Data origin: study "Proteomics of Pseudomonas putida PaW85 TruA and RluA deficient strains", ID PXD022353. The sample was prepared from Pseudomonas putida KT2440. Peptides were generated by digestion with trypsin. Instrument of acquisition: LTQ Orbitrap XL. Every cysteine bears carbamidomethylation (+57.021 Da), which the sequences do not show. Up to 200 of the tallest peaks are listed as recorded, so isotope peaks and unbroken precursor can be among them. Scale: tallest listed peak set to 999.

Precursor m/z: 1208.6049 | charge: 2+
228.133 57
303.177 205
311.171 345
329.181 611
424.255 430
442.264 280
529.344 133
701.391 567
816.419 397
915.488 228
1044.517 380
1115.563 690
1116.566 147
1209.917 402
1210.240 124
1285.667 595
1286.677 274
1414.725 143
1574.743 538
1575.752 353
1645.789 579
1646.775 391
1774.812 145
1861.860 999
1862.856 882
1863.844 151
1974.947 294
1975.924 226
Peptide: LNTIISEACEGLAEVDGDLIQR
Confidence: 98%
PTMs: only the fixed ones | Formula: C101H170N28O38S | Calculated monoisotopic mass: 2415.1952 Da | Matched intensity: 89% | Backbone bonds with an ion: 16 of 21 | Neutral mass: 2415.195 Da | Order not fixed by the main ion series: L1-N2, G11-L12, G17-D18, Q21-R22
Marked peaks: {"303.177": "y2", "529.344": "y4", "701.391": "y6", "816.419": "y7", "915.488": "y8", "1044.517": "y9", "1115.563": "y10", "1285.667": "y12", "1414.725": "y13", "1574.743": "y14", "1645.789": "y15", "1774.812": "y16", "1861.860": "y17", "1974.947": "y18", "228.133": "b2", "329.181": "b3", "442.264": "b4", "311.171": "b3-H2O", "424.255": "b4-H2O", "1116.566": "y10 13C", "1286.677": "y12 13C", "1575.752": "y14 13C", "1862.856": "y17 13C", "1863.844": "y17 13C2"}